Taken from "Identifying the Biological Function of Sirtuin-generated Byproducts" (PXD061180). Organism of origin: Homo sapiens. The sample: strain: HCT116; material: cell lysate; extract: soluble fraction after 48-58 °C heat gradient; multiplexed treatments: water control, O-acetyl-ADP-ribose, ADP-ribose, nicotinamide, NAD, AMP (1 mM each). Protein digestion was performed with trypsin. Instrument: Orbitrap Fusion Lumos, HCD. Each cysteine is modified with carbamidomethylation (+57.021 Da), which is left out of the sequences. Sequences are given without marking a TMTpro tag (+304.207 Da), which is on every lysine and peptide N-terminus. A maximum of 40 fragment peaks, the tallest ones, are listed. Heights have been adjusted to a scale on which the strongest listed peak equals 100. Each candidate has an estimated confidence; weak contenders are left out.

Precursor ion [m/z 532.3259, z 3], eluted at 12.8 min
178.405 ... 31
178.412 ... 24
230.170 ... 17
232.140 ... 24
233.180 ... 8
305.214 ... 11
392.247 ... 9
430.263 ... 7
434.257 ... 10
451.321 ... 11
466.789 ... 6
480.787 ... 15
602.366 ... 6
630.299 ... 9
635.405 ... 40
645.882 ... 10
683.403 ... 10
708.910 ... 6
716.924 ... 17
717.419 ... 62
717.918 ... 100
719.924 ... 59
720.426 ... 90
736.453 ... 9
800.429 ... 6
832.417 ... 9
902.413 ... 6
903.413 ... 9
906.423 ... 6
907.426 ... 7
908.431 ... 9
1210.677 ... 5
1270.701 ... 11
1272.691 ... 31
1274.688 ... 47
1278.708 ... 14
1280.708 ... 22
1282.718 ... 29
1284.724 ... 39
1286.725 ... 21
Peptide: SGLTVPTSPK
Estimated probability: 90%
Calculated mass: 1593.9587 Da; Precursor mass error: -1.8 ppm; Share of listed intensity explained: 11%; Cleavages seen: 5 of 9; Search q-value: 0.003; Residues the ladder does not order: G2-T4, V5-P6, S8-P9
Peak annotations: 451.321 = y1; 635.405 = y3; 736.453 = y4; 466.789 = y6++; 602.366 = y9++; 392.247 = b1; 305.214 = tag ion